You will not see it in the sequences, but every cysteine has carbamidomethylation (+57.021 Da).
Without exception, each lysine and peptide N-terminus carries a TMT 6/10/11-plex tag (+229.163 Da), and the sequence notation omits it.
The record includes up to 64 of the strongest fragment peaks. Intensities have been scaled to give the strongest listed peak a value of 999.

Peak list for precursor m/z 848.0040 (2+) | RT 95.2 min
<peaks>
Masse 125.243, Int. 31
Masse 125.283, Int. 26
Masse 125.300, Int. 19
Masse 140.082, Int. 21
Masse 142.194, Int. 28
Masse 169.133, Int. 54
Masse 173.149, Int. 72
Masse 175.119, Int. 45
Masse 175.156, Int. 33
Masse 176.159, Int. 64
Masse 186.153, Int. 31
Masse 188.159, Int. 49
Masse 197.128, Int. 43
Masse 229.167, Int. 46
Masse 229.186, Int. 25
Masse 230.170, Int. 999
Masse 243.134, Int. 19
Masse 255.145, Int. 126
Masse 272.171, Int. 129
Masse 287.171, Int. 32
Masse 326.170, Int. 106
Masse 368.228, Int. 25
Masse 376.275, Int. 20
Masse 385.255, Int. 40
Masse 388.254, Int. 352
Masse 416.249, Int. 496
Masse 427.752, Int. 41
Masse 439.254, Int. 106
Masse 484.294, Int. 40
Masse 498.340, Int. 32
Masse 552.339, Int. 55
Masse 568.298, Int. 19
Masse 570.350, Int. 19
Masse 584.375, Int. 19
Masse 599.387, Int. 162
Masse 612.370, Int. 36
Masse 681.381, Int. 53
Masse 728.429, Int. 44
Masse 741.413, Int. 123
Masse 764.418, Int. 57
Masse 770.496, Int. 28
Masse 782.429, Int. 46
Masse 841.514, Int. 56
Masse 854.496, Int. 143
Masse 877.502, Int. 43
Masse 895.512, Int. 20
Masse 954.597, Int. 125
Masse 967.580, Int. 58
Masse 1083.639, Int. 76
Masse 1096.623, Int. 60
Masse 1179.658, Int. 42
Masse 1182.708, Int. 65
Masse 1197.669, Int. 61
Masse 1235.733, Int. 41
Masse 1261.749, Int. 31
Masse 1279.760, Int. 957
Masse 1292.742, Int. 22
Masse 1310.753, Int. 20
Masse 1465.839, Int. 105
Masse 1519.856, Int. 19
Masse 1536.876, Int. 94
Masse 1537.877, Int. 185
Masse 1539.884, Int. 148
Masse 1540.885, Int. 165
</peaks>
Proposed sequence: WPVELLETLLPR
Match confidence: very strong, 99%
Share of listed intensity explained: 75%; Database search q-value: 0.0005; Protein: Alpha-1,4 glucan phosphorylase (PYGL, A0A8C5C432); Residues: 386-397; Organism: Gadus morhua; Observed mass: 1693.993 Da; Residues the ladder does not order: none
Peak identities: PV-CO internal 169.133, y1 175.119, PV internal 197.128, intact tag 230.170, EL internal 243.134, y2-NH3 255.145, y2 272.171, PVE internal 326.170, y3-NH3 368.228, y3 385.255, a1 388.254, b1 416.249, PVEL internal 439.254, y4 498.340, PVELL internal 552.339, a3 584.375, y5 599.387, b3 612.370, PVELLE internal 681.381, y6 728.429, b4 741.413, y7 841.514, b5 854.496, y8 954.597, b6 967.580, y9 1083.639, b7 1096.623, b8-H2O 1179.658, y10 1182.708, b8 1197.669, y11-H2O 1261.749, y11 1279.760, b9-H2O 1292.742, b9 1310.753

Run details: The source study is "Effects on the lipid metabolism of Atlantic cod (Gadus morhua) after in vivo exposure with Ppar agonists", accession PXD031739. Sample origin: Gadus morhua. Conditions of this sample: material: liver. Protein cleavage by trypsin. The spectra come from Q Exactive, and fragmentation was by HCD.